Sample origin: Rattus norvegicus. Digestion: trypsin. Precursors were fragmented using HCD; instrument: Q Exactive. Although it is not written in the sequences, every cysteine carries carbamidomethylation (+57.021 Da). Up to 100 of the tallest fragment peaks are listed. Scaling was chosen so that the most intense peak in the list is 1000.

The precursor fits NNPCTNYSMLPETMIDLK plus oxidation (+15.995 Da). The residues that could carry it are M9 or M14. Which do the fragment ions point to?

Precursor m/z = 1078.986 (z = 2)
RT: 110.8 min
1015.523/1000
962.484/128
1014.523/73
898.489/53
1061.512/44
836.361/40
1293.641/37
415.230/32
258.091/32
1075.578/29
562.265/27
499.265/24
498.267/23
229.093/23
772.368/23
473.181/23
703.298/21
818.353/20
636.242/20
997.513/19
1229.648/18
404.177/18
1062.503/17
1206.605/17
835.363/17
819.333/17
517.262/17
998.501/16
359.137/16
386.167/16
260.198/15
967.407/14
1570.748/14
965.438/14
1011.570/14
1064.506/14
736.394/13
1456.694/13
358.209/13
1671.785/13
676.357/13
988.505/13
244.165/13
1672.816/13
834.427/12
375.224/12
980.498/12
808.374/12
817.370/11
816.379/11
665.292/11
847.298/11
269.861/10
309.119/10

On the basis of y6 at 736.394, y8 at 962.484 and y9 at 1075.578, the site that fits is M14, not M9. site: M14 | peptide: NNPCTNYSMLPETM(ox)IDLK.

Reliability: 0.99
Fragment matches: 962.484 (y8), 898.489 (y8-CH4SO), 1293.641 (y11), 1075.578 (y9), 229.093 (b2), 1229.648 (y11-CH4SO), 1206.605 (y10), 260.198 (y2), 1570.748 (y13), 1011.570 (y9-CH4SO), 736.394 (y6), 1456.694 (y12), 1671.785 (y14), 375.224 (y3), 847.298 (b7-NH3), 309.119 (b3-NH3)